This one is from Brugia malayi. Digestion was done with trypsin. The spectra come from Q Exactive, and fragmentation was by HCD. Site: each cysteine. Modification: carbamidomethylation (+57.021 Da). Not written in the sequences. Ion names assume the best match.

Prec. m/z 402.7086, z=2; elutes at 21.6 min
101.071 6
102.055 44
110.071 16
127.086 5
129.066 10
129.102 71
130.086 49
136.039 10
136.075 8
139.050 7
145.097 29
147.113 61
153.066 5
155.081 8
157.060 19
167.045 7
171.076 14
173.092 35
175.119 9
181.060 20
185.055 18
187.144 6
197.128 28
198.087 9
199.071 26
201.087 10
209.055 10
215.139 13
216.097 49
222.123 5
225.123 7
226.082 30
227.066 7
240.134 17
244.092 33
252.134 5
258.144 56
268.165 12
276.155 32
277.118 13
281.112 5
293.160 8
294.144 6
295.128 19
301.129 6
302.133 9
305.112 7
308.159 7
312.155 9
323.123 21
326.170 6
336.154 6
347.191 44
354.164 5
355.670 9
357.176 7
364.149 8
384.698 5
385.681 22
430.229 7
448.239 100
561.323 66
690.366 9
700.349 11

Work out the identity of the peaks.
147.11  y1
276.16  y2
347.19  y3
448.24  y4
561.32  y5
690.37  y6
244.09  b2
357.18  b3
129.10  y1-H2O
130.09  y1-NH3
258.14  y2-H2O
430.23  y4-H2O
226.08  b2-H2O
227.07  b2-NH3
216.10  a2
145.10  int TA-CO
155.08  int TA-H2O
173.09  int TA
187.14  int IT-CO
197.13  int IT-H2O
201.09  int AE
215.14  int IT
302.13  int TAE
102.06  Imm-E

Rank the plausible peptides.
* NEITAEK (prob. 0.99)